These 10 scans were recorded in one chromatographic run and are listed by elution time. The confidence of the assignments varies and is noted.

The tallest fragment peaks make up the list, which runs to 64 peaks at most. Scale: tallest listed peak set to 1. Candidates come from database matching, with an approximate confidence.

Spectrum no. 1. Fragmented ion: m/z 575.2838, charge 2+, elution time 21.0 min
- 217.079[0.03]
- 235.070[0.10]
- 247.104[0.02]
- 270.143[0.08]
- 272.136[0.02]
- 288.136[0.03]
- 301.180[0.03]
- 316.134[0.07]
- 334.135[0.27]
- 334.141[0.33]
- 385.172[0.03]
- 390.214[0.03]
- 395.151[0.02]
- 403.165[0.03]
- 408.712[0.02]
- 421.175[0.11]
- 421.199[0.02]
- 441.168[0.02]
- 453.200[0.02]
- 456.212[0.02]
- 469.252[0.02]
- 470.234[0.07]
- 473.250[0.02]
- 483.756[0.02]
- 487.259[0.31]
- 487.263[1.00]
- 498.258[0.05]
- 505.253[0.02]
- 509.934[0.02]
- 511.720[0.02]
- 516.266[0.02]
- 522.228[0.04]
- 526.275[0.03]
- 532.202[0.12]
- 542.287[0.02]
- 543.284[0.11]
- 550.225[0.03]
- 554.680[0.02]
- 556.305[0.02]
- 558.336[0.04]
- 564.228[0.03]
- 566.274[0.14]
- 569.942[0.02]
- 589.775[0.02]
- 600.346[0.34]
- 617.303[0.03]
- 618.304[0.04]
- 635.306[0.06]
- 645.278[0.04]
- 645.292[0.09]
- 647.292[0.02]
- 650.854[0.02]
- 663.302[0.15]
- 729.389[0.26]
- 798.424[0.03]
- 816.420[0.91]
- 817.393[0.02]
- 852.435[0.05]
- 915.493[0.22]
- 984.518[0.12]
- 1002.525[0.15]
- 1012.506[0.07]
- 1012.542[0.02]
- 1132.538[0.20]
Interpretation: M[Oxidation]SVSEIPTNR - 0.99
Fragment matches: 390.214: y3 +TNR, 487.263: y4 +P, 600.346: y5 +I, 729.389: y6 +E, 816.420: y7 +S, 408.712: y7(2+), 915.493: y8 +V, 1002.525: y9 +S, 334.141: b3 +M[Oxidation]SV, 421.175: b4 +S, 550.225: b5 +E, 663.302: b6 +I, 272.136: y2-17, 469.252: y4-18, 470.234: y4-17, 798.424: y7-18, 984.518: y9-18, 270.143: b3-64, 316.134: b3-18, 403.165: b4-18, 532.202: b5-18, 645.292: b6-18, 635.306: a6, 543.284: prec-64(2+), 566.274: prec-18(2+)

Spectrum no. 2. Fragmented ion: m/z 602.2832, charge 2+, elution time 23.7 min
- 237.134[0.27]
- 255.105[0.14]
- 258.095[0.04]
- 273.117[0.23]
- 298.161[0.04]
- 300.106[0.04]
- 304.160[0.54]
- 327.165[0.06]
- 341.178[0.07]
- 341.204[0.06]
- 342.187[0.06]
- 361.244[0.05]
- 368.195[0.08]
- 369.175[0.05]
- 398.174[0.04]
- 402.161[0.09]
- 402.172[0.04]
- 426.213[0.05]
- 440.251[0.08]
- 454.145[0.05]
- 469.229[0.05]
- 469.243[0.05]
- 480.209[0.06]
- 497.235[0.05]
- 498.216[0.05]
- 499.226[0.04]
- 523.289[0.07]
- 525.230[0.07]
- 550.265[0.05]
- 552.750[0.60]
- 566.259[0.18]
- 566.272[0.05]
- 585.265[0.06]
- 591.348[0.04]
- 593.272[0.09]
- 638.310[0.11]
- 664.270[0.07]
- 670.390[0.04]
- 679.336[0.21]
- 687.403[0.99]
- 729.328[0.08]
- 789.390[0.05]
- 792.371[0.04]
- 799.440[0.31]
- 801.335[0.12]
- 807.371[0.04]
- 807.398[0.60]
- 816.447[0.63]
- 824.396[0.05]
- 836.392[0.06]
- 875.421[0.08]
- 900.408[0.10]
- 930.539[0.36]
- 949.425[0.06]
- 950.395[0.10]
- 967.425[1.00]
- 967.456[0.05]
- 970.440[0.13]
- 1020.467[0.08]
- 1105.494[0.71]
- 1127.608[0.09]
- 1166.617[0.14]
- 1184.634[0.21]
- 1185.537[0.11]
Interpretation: VHC[Carbamidomethyl]QLFDER - 0.99
Fragment matches: 304.160: y2 +ER, 566.259: y4 +FD, 679.336: y5 +L, 807.398: y6 +Q, 967.425: y7 +C[Carbamidomethyl], 552.750: y8(2+) +H, 237.134: b2 +VH, 525.230: b4 +C[Carbamidomethyl]Q, 638.310: b5 +L, 900.408: b7 +FD, 402.161: y3-17, 789.390: y6-18, 949.425: y7-18, 950.395: y7-17, 369.175: a3, 593.272: prec-18(2+)
Looks chimeric with: GNTIEPQTITK (2+, m/z 601.33): 273.117: b3, 361.244: y3, 687.403: y6, 816.447: y7

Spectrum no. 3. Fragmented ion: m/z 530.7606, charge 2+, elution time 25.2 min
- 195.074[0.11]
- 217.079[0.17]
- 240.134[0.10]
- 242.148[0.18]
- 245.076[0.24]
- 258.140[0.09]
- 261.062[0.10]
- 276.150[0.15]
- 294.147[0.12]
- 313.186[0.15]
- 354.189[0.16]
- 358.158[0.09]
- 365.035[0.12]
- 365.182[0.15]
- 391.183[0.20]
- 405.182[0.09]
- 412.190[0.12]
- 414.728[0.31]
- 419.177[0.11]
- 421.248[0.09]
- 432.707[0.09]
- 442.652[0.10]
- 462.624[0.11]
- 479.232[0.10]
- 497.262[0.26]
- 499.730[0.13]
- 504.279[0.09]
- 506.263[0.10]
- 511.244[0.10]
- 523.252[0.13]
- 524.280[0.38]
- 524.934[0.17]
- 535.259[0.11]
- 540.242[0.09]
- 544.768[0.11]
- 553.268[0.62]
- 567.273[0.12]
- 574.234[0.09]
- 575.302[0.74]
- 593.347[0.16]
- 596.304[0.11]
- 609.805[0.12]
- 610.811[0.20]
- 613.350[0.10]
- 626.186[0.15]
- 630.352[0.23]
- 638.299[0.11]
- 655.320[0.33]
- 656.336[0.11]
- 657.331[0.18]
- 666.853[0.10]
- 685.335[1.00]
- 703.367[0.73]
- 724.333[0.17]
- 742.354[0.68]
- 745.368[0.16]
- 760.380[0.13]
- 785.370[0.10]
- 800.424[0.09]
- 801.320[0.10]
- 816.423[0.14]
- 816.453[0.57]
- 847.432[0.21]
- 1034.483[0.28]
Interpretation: DEIQALDEK - 0.99
Fragment matches: 276.150: y2 +EK, 391.183: y3 +D, 575.302: y5 +AL, 703.367: y6 +Q, 816.453: y7 +I, 245.076: b2 +DE, 358.158: b3 +I, 785.370: b7, 258.140: y2-18, 217.079: a2, 313.186: int IQA

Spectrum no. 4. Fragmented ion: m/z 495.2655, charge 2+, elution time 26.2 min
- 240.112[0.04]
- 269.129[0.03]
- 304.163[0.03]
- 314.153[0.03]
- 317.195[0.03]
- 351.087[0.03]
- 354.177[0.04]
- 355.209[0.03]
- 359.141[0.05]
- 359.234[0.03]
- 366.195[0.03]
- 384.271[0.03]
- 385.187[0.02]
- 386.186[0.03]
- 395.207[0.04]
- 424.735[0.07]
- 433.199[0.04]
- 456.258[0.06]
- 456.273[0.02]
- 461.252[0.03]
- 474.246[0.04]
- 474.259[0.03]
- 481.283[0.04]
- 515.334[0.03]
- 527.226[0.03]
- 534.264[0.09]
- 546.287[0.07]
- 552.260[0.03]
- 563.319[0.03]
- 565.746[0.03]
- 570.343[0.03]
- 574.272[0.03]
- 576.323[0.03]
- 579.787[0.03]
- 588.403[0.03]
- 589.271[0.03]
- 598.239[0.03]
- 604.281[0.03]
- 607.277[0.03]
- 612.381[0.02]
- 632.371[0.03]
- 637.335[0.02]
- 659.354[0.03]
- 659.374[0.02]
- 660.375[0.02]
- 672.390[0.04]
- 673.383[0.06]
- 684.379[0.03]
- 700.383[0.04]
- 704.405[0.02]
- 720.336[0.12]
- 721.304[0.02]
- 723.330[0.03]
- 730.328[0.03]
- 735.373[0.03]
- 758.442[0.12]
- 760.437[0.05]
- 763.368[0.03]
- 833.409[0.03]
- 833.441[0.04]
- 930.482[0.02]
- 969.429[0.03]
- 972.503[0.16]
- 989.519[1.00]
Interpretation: RLADLMDR - 0.90
Fragment matches: 720.336: y6, 456.258: b4, 700.383: b6 +LM, 672.390: a6, 989.519: prec

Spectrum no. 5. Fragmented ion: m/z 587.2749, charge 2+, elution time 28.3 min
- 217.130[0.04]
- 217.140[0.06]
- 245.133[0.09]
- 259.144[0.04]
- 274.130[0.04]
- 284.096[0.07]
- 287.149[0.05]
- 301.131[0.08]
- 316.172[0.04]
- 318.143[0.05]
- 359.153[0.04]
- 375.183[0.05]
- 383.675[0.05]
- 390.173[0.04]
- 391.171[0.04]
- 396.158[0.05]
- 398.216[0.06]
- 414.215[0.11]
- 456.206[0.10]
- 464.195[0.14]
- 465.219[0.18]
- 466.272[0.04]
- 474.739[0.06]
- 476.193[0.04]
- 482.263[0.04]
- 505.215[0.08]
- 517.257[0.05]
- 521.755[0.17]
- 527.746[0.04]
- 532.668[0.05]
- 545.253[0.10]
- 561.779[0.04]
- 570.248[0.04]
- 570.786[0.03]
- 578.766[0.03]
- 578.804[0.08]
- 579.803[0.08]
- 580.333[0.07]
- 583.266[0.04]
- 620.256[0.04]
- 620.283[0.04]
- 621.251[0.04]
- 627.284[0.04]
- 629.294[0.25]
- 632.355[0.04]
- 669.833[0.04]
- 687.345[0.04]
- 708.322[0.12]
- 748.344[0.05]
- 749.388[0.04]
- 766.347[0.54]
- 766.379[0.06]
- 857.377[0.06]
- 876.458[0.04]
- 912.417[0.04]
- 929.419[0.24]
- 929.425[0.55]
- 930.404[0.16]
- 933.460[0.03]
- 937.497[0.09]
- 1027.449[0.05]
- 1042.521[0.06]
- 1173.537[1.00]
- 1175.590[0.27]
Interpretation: MLYHYFGDK - 0.99
Fragment matches: 629.294: y5, 766.347: y6 +H, 383.675: y6(2+), 929.419: y7 +Y, 465.219: y7(2+), 521.755: y8(2+) +L, 245.133: b2 +ML, 545.253: b4 +YH, 708.322: b5 +Y, 912.417: b7 +FG, 1027.449: b8 +D, 748.344: y6-18, 456.206: y7-18(2+), 505.215: b8-18(2+), 217.140: a2, 517.257: a4, 578.766: prec-17(2+), 1173.537: prec, 414.215: int LYH, 464.195: int YHY

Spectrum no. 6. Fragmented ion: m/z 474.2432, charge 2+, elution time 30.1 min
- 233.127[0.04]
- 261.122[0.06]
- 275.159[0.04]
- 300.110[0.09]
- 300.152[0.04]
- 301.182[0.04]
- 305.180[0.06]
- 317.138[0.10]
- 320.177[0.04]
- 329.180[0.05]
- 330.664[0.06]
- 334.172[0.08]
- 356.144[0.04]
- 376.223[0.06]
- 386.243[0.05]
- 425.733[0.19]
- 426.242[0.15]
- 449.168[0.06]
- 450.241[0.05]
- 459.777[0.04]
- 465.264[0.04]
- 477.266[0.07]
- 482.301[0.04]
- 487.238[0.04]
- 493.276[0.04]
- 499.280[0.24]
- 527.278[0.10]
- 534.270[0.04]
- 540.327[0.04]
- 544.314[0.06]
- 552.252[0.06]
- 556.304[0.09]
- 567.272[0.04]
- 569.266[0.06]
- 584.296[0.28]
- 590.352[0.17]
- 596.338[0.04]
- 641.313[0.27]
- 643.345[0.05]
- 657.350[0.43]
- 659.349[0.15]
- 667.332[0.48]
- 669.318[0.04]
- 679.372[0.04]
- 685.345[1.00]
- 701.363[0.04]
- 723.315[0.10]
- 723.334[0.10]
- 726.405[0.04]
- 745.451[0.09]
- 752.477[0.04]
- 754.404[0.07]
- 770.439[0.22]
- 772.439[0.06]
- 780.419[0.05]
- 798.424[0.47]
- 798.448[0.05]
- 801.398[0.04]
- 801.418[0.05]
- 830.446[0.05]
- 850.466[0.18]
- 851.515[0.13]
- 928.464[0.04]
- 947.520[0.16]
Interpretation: YVPAEVGGVG - 0.60
Fragment matches: 685.345: y8, 659.349: b6, 667.332: y8-18

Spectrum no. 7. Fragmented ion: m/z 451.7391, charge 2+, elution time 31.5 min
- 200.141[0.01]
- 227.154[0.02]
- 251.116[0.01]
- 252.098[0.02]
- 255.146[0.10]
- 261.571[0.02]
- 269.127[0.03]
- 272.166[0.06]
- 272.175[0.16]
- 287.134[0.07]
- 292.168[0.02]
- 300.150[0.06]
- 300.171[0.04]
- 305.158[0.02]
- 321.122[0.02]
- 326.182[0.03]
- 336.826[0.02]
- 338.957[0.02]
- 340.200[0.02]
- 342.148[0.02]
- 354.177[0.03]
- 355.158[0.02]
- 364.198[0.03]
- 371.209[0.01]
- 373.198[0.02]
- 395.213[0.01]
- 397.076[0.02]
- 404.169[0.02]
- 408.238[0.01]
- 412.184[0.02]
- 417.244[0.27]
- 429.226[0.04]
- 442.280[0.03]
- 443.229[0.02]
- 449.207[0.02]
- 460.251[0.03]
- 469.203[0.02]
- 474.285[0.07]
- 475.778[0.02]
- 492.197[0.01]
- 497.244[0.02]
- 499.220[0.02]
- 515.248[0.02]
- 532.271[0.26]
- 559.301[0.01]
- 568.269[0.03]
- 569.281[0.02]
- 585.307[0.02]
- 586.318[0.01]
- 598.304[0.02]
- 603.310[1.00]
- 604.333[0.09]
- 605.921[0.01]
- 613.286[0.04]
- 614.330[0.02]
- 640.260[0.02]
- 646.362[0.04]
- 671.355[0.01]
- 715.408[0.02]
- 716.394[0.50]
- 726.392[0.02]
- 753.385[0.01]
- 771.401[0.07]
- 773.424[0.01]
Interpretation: WIADIER - 0.95
Fragment matches: 417.244: y3 +IER, 532.271: y4 +D, 603.310: y5 +A, 716.394: y6 +I, 300.171: b2 +WI, 371.209: b3 +A, 287.134: y2-17, 515.248: y4-17, 585.307: y5-18, 272.175: a2, 443.229: prec-17(2+)

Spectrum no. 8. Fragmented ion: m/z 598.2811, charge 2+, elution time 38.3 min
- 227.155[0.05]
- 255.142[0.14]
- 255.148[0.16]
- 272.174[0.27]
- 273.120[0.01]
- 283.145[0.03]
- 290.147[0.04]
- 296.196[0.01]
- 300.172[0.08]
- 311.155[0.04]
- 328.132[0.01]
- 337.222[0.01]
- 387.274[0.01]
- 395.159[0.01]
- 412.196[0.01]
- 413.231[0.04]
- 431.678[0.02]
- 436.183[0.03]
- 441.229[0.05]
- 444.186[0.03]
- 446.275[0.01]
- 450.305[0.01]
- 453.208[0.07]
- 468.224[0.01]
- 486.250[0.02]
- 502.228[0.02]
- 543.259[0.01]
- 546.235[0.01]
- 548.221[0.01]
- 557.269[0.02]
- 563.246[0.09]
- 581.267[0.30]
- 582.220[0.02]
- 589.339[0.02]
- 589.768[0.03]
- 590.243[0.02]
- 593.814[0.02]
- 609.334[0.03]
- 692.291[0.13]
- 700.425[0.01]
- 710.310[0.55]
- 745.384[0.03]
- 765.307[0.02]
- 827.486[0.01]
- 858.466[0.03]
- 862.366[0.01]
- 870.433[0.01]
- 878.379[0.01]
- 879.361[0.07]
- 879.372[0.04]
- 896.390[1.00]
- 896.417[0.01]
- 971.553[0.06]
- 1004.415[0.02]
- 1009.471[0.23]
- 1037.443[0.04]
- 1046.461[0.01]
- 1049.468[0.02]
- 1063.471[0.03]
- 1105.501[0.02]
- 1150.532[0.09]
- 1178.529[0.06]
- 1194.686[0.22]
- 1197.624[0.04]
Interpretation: WLWEQYDR - 0.99
Fragment matches: 290.147: y2 +DR, 453.208: y3 +Y, 581.267: y4 +Q, 710.310: y5 +E, 896.390: y6 +W, 1009.471: y7 +L, 300.172: b2 +WL, 486.250: b3 +W, 273.120: y2-17, 436.183: y3-17, 878.379: y6-18, 879.361: y6-17, 1004.415: b7-17, 272.174: a2, 589.768: prec-17(2+), 444.186: int WEQ, 557.269: int LWEQ

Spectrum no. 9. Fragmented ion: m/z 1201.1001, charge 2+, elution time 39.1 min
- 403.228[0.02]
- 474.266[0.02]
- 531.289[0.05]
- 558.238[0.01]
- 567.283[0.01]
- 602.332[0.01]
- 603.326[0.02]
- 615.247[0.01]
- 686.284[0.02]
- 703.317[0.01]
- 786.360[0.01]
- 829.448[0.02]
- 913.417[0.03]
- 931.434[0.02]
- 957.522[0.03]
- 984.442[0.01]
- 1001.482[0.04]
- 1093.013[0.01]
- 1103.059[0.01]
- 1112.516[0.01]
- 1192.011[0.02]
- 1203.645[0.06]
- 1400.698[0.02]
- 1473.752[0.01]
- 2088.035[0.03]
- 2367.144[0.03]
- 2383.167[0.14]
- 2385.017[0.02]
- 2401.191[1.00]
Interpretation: QANFNGANLAGADLSGANLAGADLR - 0.90
Fragment matches: 403.228: y3 +DLR, 474.266: y4 +A, 531.289: y5 +G, 602.332: y6 +A, 829.448: y8 +NL, 957.522: y10 +GA, 1400.698: y15, 2088.035: y22, 703.317: b7, 1001.482: b10 +NLA, 558.238: b5-17, 615.247: b6-17, 686.284: b7-17, 913.417: b9-17, 984.442: b10-17, 1112.516: b12-17, 2401.191: prec

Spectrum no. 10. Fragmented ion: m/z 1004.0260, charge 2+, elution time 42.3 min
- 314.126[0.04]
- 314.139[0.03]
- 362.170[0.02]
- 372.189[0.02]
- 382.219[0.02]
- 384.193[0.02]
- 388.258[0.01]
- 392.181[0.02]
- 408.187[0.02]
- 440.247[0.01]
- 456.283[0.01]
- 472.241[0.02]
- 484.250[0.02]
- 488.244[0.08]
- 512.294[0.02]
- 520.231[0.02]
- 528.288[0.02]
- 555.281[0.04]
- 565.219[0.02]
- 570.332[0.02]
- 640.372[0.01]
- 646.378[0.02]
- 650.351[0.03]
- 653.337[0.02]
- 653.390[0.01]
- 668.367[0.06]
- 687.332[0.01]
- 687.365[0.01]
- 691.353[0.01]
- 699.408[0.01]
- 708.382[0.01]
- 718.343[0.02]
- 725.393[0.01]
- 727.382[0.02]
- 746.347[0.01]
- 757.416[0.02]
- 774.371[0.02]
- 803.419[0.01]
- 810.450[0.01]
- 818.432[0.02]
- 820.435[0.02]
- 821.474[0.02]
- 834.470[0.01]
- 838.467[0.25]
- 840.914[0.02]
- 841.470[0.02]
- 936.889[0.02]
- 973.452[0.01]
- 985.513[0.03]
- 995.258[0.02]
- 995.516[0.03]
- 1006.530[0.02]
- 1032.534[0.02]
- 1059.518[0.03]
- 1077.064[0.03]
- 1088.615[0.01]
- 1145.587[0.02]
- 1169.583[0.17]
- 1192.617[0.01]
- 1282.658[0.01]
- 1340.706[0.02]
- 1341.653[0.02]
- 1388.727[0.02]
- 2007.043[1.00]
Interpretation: PDTLQLGLPGLESPTPTDR - 0.90
Fragment matches: 488.244: y4, 1169.583: y11, 1282.658: y12 +L, 314.139: b3 +PDT, 555.281: b5 +LQ, 668.367: b6 +L, 725.393: b7 +G, 838.467: b8 +L, 650.351: b6-18, 1088.615: b11-17, 640.372: a6, 995.516: prec-17(2+), 2007.043: prec, 456.283: int TLQL

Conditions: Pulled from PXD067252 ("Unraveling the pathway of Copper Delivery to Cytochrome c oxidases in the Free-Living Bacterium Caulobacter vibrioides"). Sample source (organism): Caulobacter vibrioides NA1000. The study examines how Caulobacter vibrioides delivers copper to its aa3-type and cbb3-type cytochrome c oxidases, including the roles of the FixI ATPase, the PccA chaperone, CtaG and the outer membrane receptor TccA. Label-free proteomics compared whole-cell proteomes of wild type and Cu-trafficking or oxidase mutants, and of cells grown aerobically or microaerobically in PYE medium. Sample details: strain: NA1000; material: whole cells. Digestion: trypsin. Recorded on timsTOF Pro.